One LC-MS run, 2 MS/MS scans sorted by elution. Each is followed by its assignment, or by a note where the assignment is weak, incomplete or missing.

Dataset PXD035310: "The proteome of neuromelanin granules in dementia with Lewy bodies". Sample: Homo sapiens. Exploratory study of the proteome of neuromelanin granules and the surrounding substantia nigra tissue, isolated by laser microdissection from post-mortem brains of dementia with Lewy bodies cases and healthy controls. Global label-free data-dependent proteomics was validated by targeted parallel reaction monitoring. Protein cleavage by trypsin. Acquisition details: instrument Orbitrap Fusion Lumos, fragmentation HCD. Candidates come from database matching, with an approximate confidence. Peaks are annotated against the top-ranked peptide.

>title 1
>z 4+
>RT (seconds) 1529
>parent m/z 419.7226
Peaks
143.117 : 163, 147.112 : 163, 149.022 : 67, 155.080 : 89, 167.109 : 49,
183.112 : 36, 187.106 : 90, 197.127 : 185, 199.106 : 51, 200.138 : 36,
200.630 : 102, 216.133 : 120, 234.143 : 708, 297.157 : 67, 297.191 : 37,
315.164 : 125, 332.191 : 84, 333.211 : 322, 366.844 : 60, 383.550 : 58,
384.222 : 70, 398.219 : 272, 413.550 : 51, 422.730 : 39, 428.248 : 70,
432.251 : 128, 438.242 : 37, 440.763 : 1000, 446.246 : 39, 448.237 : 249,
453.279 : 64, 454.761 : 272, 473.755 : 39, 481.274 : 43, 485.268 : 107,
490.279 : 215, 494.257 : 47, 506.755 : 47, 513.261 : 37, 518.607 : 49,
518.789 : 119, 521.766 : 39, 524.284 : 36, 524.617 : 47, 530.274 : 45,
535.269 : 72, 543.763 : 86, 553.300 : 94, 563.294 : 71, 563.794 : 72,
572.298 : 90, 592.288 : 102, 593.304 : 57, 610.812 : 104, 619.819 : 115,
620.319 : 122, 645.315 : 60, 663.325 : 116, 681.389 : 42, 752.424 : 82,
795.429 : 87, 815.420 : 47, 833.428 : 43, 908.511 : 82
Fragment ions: none made
Ranking: no reliable match

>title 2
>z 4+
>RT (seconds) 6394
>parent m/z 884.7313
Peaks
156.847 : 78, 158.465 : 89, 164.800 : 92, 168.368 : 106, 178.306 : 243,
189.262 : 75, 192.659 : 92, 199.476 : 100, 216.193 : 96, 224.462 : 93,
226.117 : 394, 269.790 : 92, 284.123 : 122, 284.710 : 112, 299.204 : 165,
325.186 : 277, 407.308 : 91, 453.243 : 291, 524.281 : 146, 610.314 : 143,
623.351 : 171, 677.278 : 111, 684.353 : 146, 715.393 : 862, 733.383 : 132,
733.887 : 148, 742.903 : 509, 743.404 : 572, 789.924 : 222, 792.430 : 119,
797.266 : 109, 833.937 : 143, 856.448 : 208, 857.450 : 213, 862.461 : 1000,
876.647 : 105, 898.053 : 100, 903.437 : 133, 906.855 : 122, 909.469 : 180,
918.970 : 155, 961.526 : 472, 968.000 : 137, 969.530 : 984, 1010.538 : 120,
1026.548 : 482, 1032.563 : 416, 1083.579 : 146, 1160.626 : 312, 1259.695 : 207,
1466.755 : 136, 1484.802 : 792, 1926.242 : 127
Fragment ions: 862.461 y8, 969.530 b8, 715.393 y7, 1484.802 y14, 743.404 y14++ isotope, 742.903 y14++, 1026.548 b9, 961.526 y9, 1032.563 y10, 226.117 internal PQ, 1160.626 y11, 453.243 internal PQVQ, 325.186 internal VPQ, 789.924 b15++, 857.450 b7 isotope, 856.448 b7, 1259.695 y12, 623.351 internal PQVQAV, 299.204 b2, 918.970 b18-NH3++, 733.887 y14-H2O++, 524.281 b4-H2O, 968.000 b19-H2O++, 733.383 b14++, 284.123 internal GPE, 792.430 y15++
Ranking:
1. [Carbamidomethyl]-IKQDSNLIGPEGGVLSSTVVPQVQAVFPEGALTK 25%
2. IK[Carbamidomethyl]QDSNLIGPEGGVLSSTVVPQVQAVFPEGALTK 10%